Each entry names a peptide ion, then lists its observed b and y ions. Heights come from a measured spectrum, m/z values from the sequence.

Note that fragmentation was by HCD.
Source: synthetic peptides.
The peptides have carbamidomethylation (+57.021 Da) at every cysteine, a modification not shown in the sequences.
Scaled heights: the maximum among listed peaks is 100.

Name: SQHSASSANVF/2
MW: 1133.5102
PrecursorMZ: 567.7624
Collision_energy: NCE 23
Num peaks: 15
166.086 20 y1
216.098 1 b2
265.155 16 y2
353.157 1 b3
378.667 3 b8²⁺
379.198 2 y3
435.689 80 b9²⁺
440.189 1 b4
485.223 100 b10²⁺
511.226 4 b5
598.258 5 b6
685.290 4 b7
756.327 11 b8
870.370 95 b9
969.438 25 b10

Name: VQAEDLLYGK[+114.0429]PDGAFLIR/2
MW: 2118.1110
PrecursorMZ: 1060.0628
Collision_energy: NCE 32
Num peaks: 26
175.119 11 y1
228.134 29 b2
288.203 5 y2
299.171 12 b3
401.287 5 y3
428.214 6 b4
543.241 12 b5
548.355 5 y4
565.819 1 y9²⁺
619.393 2 y5
656.325 12 b6
675.862 2 y11²⁺
676.414 59 y6
769.409 8 b7
791.441 5 y7
888.494 100 y8
932.472 3 b8
1130.632 16 y9
1187.653 77 y10
1231.632 3 b10
1350.716 74 y11
1463.801 28 y12
1576.885 8 y13
1691.911 6 y14
1820.954 3 y15
1891.991 5 y16

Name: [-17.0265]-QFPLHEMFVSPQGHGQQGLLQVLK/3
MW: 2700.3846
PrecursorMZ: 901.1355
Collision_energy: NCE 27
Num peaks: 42
147.113 34 y1
244.166 2 y4²⁺
260.197 47 y2
356.160 21 b3
359.265 25 y3
487.324 15 y4
507.231 3 b8²⁺
600.408 10 y5
606.303 56 b5
610.859 32 y11²⁺
639.370 27 y12²⁺
735.346 53 b6
751.926 100 y14²⁺
770.513 20 y7
795.442 75 y15²⁺
809.877 26 b14²⁺
838.388 15 b15²⁺
844.976 25 y16²⁺
866.387 28 b7
898.572 17 y8
902.417 22 b16²⁺
918.510 39 y17²⁺
966.446 18 b17²⁺
984.030 59 y18²⁺
994.957 31 b18²⁺
1013.455 33 b8
1026.631 12 y9
1048.552 67 y19²⁺
1051.499 50 b19²⁺
1083.652 53 y10
1108.041 41 b20²⁺
1112.523 41 b9
1117.081 23 y20²⁺
1172.071 47 b21²⁺
1199.555 29 b10
1220.711 5 y11
1221.605 27 b22²⁺
1277.732 10 y12
1278.147 11 b23²⁺
1424.667 9 b12
1481.688 12 b13
1502.844 6 y14

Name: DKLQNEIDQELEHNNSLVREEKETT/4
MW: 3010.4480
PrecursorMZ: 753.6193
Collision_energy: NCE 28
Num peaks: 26
120.066 25 y1
221.113 38 y2
244.129 62 b2
357.213 38 b3
485.272 12 b4
519.594 38 y13³⁺
600.302 25 y15³⁺
607.293 12 y5
686.003 25 y17³⁺
710.357 25 y12²⁺
724.345 62 y18³⁺
728.357 50 b6
762.040 25 y19³⁺
778.887 62 y13²⁺
805.054 25 y20³⁺
841.441 12 b7
843.068 38 y21³⁺
843.408 100 y14²⁺
885.755 38 y22³⁺
888.107 25 b22³⁺
899.950 38 y15²⁺
923.449 50 y23³⁺
931.121 25 b23³⁺
956.468 38 b8
964.471 25 y16²⁺
1086.014 25 y18²⁺

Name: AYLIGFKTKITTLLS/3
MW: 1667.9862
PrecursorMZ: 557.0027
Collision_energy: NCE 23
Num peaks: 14
106.050 59 y1
219.134 32 y2
235.108 46 b2
348.192 72 b3
461.276 21 b4
518.297 8 b5
604.866 11 y11²⁺
618.871 3 b11²⁺
661.408 23 y12²⁺
669.395 16 b12²⁺
717.950 65 y13²⁺
725.937 100 b13²⁺
782.479 44 b14²⁺
894.508 3 b8

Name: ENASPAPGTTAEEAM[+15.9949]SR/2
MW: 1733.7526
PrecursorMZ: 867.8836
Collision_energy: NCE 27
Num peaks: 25
244.093 8 b2
262.151 2 y2
315.130 15 b3
402.162 18 b4
409.186 2 y3
480.223 4 y4
499.215 3 b5
570.252 16 b6
583.261 73 y11²⁺
609.266 5 y5
618.780 6 y12²⁺
667.305 67 b7
710.822 22 y14²⁺
738.309 5 y6
746.341 3 y15²⁺
809.346 7 y7
825.374 2 b9
910.393 8 y8
1011.441 4 y9
1068.463 6 y10
1165.515 100 y11
1236.552 8 y12
1333.605 62 y13
1420.637 7 y14
1491.674 2 y15